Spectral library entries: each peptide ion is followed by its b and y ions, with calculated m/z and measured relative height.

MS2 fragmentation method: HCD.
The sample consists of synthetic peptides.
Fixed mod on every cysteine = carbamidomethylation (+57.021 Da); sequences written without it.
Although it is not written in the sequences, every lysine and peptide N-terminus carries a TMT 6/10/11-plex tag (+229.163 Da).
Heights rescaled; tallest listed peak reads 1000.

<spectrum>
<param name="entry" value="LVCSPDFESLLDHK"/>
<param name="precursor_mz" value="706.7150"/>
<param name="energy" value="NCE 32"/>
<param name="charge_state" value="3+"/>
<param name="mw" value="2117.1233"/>
<mz>257.171 314.684 343.254 371.226 376.276 427.768 442.323 471.285 513.335 535.806 602.353 609.340 628.362 666.854 689.385 715.380 741.446 758.896 838.911 854.530 871.935 888.445 901.465 941.562 1048.533 1070.604 1177.576 1217.673 1264.608 1332.700 1377.692 1429.752 1490.776 1516.785 1605.803</mz>
<intensity>570 290 170 350 620 180 190 350 1000 80 260 240 950 20 650 120 680 80 100 160 80 100 990 240 220 90 240 20 290 20 150 40 40 10 140</intensity>
<ion>"y(2)^2" "y(3)^2" "b(1)" "y(4)^2" "y(1)" "y(5)^2" "b(2)" "y(6)^2" "y(2)" "y(7)^2" "b(3)" "y(8)^2" "y(3)" "y(9)^2" "b(4)" "y(10)^2" "y(4)" "y(11)^2" "y(12)^2" "y(5)" "b(13)^2" "y(13)^2" "b(6)" "y(6)" "b(7)" "y(7)" "b(8)" "y(8)" "b(9)" "y(9)" "b(10)" "y(10)" "b(11)" "y(11)" "b(12)"</ion>
</spectrum>

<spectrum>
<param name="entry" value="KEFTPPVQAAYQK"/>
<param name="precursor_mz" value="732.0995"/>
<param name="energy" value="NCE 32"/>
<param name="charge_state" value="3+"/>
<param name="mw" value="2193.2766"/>
<mz>252.671 294.218 334.202 358.739 376.276 405.240 432.273 482.797 504.334 531.323 567.329 579.850 587.428 615.856 629.384 666.380 667.398 693.413 716.471 728.932 738.435 764.450 809.472 845.982 863.539 910.011 937.530 964.587 1036.599 1133.652 1230.704 1257.761</mz>
<intensity>20 20 50 180 360 10 190 720 450 140 30 100 40 1000 520 30 510 670 60 490 450 330 330 40 90 20 170 330 50 90 80 40</intensity>
<ion>"y(2)^2" "b(1)^2" "y(3)^2" "b(2)^2" "y(1)" "y(5)^2" "b(3)^2" "b(4)^2" "y(2)" "b(5)^2" "y(8)^2" "b(6)^2" "b(1)" "y(9)^2" "b(7)^2" "y(10)^2" "y(3)" "b(8)^2" "b(2)" "b(9)^2" "y(4)" "b(10)^2" "y(5)" "b(11)^2" "b(3)" "b(12)^2" "y(6)" "b(4)" "y(7)" "y(8)" "y(9)" "b(7)"</ion>
</spectrum>

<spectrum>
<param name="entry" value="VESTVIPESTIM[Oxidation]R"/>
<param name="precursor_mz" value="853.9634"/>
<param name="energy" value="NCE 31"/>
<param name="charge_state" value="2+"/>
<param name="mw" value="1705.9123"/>
<mz>175.119 329.239 458.281 545.313 623.318 646.361 745.429 849.413 858.513 962.498 1084.609 1249.646 1378.688</mz>
<intensity>177 294 294 118 118 177 471 294 1000 118 177 118 118</intensity>
<ion>"y(1)" "b(1)" "b(2)" "b(3)" "y(5)" "b(4)" "b(5)" "y(7)" "b(6)" "y(8)" "b(8)" "y(11)" "y(12)"</ion>
</spectrum>

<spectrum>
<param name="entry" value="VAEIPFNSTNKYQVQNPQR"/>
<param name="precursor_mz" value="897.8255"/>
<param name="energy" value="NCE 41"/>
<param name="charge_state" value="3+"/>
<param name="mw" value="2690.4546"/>
<mz>175.119 303.178 329.239 400.230 400.276 514.273 529.318 642.402 695.394 739.455 741.400 830.477 846.455 869.459 886.524 1000.567 1025.537 1032.522 1503.823</mz>
<intensity>230 20 340 120 290 60 1000 280 10 10 50 10 10 50 20 10 20 50 10</intensity>
<ion>"y(1)" "y(2)" "b(1)" "y(3)" "b(2)" "y(4)" "b(3)" "b(4)" "y(9)^2" "b(5)" "y(6)" "b(11)^2" "y(12)^2" "y(7)" "b(6)" "b(7)" "y(15)^2" "y(8)" "y(10)"</ion>
</spectrum>

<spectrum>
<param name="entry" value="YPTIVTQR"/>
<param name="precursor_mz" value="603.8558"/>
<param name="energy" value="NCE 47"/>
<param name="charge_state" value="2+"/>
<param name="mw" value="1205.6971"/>
<mz>175.119 303.178 393.234 404.225 490.286 503.294 591.334 616.378 704.418 717.425 803.486 814.478</mz>
<intensity>1000 180 970 150 70 140 630 100 280 80 50 290</intensity>
<ion>"y(1)" "y(2)" "b(1)" "y(3)" "b(2)" "y(4)" "b(3)" "y(5)" "b(4)" "y(6)" "b(5)" "y(7)"</ion>
</spectrum>

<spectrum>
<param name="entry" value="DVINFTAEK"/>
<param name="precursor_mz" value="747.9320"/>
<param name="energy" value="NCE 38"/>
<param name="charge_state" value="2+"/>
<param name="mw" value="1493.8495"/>
<mz>345.197 376.276 444.266 505.318 557.350 576.355 671.393 677.403 818.461 824.472 919.509 938.514 990.546 1051.599 1119.588 1150.667</mz>
<intensity>1000 380 600 140 240 160 220 150 90 80 60 120 30 60 30 30</intensity>
<ion>"b(1)" "y(1)" "b(2)" "y(2)" "b(3)" "y(3)" "b(4)" "y(4)" "b(5)" "y(5)" "b(6)" "y(6)" "b(7)" "y(7)" "b(8)" "y(8)"</ion>
</spectrum>